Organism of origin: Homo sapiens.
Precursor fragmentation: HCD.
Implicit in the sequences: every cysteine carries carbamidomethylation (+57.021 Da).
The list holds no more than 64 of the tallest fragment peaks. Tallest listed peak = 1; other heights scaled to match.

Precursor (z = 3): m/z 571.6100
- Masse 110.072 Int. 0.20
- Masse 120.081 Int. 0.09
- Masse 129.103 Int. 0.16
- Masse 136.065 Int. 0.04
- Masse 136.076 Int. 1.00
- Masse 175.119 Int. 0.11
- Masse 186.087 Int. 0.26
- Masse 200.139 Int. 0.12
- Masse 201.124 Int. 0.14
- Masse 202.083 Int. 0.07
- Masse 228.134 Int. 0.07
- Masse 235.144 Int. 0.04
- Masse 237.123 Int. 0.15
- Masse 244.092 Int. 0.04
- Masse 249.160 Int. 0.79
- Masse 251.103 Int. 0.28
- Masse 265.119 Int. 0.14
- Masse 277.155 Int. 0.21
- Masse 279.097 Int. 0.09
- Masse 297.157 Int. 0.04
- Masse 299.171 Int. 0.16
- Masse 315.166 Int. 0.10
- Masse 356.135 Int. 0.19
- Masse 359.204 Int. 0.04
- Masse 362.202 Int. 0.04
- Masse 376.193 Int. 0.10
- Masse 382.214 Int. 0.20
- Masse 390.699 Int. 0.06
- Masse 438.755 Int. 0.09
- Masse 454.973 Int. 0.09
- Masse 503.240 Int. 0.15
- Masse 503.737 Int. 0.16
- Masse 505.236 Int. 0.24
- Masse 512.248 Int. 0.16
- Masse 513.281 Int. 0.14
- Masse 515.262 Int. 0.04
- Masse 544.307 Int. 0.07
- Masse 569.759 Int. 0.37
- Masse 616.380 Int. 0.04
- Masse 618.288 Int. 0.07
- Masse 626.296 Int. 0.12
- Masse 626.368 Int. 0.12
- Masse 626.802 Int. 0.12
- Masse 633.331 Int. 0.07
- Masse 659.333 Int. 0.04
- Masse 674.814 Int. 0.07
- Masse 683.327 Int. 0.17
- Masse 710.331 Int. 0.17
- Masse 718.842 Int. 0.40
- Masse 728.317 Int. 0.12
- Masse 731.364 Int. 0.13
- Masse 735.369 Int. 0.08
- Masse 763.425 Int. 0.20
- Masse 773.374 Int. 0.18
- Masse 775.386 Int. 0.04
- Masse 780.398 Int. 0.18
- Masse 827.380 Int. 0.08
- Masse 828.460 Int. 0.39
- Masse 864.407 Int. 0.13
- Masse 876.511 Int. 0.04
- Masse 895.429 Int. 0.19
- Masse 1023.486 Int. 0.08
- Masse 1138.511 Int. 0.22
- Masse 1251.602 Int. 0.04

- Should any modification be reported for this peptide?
  Yes, it is modified: deamidation on N6.

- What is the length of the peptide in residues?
  Its length is 14 residues.

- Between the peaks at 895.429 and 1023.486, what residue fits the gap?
  The residue mass of glutamine (Q) is 128.059, which matches the gap of 128.057.

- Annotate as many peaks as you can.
  175.119 = y1 +R, 376.193 = y3 +NS, 505.236 = y4 +E, 633.331 = y5 +K, 780.398 = y6 +F, 390.699 = y6^2, 895.429 = y7 +D, 1023.486 = y8 +Q, 512.248 = y8^2, 1138.511 = y9 +N(deam), 569.759 = y9^2, 1251.602 = y10 +L, 626.296 = y10^2, 683.327 = y11^2 +N, 718.842 = y12^2 +A, 775.386 = y13^2 +L, 277.155 = b2 +YL, 503.240 = y8-H2O^2, 503.737 = y8-NH3^2, 674.814 = y11-NH3^2, 710.331 = y12-NH3^2, 249.160 = a2, 186.087 = int AN, 200.139 = int NL-CO, 202.083 = int NS, 228.134 = int NL, 244.092 = int N(deam)Q, 299.171 = int LAN, 120.081 = imm. F, 136.076 = imm. Y, 626.802 = y10^2 13C

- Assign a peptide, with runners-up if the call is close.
  YLANLN(deam)QDFKENSR
Confidence in the match: 0.99
Next best: nothing close

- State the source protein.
  Beta,beta-carotene 15,15'-dioxygenase (BCO1, Q9HAY6), residues 336 to 349.

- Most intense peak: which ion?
  m/z 136.076 is labelled imm. Y, which refers to the immonium ion of tyrosine.